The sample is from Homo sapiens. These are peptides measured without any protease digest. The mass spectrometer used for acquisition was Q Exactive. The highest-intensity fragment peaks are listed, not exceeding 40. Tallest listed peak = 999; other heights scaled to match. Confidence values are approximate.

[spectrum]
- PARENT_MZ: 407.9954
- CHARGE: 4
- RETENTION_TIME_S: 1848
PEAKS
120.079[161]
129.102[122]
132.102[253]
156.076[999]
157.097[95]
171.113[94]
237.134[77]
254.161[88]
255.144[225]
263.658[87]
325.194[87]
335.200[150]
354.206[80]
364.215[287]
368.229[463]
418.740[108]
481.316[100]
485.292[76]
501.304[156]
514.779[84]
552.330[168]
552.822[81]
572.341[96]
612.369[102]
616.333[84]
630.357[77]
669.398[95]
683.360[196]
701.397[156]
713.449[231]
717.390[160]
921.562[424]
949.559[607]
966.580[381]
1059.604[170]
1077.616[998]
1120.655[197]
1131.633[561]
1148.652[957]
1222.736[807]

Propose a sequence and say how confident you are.
- SGQKKLHGLQAILVH, 99%

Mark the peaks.
y1 156.076
int GL 171.113
y2-18 237.134
y2 255.144
y3 368.229
b8^2+ 418.740
y4 481.316
a9 921.562
b9 949.559
b10-18 1059.604
b10 1077.616
a11 1120.655
b11-17 1131.633
b11 1148.652

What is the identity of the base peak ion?
m/z: 156.076 | Ion: y1 | Description: the last residue (H), charge 1+

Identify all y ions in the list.
y1, y2, y3 and y4.

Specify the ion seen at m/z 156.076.
Peak at m/z 156.076, assigned y1: the last residue (H), charge 1+.